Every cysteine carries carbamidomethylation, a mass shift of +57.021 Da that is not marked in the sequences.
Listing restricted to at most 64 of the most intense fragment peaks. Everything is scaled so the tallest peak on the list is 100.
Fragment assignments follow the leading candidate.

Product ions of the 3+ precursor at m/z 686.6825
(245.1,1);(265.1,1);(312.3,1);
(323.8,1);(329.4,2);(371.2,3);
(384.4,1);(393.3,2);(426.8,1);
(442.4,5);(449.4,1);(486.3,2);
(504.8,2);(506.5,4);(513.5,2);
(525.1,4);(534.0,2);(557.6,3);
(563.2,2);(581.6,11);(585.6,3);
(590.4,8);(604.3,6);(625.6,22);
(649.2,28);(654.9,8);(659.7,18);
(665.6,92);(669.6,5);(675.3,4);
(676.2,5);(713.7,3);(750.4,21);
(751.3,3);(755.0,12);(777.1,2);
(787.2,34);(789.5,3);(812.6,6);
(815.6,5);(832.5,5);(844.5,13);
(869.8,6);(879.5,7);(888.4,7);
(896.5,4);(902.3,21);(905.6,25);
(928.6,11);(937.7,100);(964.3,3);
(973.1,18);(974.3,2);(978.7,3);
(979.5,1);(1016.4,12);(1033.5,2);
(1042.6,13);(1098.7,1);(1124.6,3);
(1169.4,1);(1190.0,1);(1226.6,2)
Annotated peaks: 649.2 y5+ | 750.4 y6+ | 879.5 y7+ | 1042.6 y8+ | 787.2 y12++ | 525.1 y12+++ | 844.5 y13++ | 902.3 y14++ | 937.7 y15++ | 625.6 y15+++ | 973.1 y16++ | 371.2 b4+ | 486.3 b5+ | 789.5 b7+ | 888.4 b8+ | 1016.4 b9+ | 590.4 b10++ | 654.9 b11++ | 777.1 b13++ | 928.6 y15-H2O++ | 751.3 y6+ M+1
ID: LAADDFRVKYETE(me)LAM(ox)R 0.90
Modifications: methylation on E13 and oxidation on M16
Theoretical neutral mass: 2057.0252 Da
Mass error: +0.2 ppm
Intensity explained: 57%
Source protein: Keratin, type I cytoskeletal 18 (KRT18, P05783)
Taxon: Homo sapiens
Neutral mass: 2057.026 Da
Residues the ladder does not order: F6-R7, L14-R17

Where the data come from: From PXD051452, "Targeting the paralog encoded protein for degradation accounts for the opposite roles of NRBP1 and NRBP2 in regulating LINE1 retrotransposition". Organism of origin: Homo sapiens. The sample: strain: MCF-7; material: cells; extract: immunoprecipitate, in-gel trypsin digest. Enzyme: trypsin. Low-resolution MS/MS; allow 0.5 m/z on fragment masses.